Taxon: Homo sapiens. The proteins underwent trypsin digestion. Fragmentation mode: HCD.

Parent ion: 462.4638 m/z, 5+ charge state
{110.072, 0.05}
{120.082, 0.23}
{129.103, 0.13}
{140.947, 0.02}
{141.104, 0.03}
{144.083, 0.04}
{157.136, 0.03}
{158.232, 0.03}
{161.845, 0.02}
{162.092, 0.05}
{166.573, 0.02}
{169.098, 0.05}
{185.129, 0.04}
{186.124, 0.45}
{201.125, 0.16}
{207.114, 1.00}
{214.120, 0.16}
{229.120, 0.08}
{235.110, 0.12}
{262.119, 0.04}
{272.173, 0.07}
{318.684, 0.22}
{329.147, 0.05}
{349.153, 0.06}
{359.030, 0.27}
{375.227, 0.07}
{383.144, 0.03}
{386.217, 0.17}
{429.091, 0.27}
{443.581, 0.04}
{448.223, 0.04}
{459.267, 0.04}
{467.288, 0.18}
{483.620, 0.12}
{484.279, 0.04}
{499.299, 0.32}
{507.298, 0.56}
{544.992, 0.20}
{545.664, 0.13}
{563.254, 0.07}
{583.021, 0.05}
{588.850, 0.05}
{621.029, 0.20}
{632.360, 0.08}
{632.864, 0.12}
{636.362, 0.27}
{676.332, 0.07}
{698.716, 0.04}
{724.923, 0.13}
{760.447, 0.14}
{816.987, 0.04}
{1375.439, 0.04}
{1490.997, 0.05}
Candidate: SFNVDLLAGKSKDIALHLNPR
Est. probability: 0.99
Other candidates: none close
Mass error: +5.5 ppm | Matched intensity: 80% | Backbone bonds with an ion: 15 of 20 | Source protein: Galectin-8 (LGALS8, O00214) | Position in protein: 213-233 | Protein's organism: Homo sapiens
Peak identities:
- 207.114: a2
- 507.298: y14+++
- 186.124: int(GK)
- 499.299: y4
- 636.362: y5
- 120.082: imm F
- 318.684: y5++
- 621.029: y17+++
- 544.992: y15+++
- 467.288: y8++
- 386.217: y3
- 201.125: int(DL-CO)
- 214.120: int(NV)
- 760.447: y14++
- 724.923: y13++
- 483.620: y13+++
- 235.110: b2
- 632.864: y11++ 13C
- 229.120: int(DL)
- 632.360: y11++
- 563.254: b5
- 272.173: y2
- 375.227: y6++
- 676.332: b6
- 349.153: b3
- 110.072: imm H
- 588.850: y10++
- 329.147: int(NVD)
- 816.987: y15++
- 448.223: b4
- 262.119: int(FN)
- 185.129: int(LA)
- 157.136: int(LA-CO)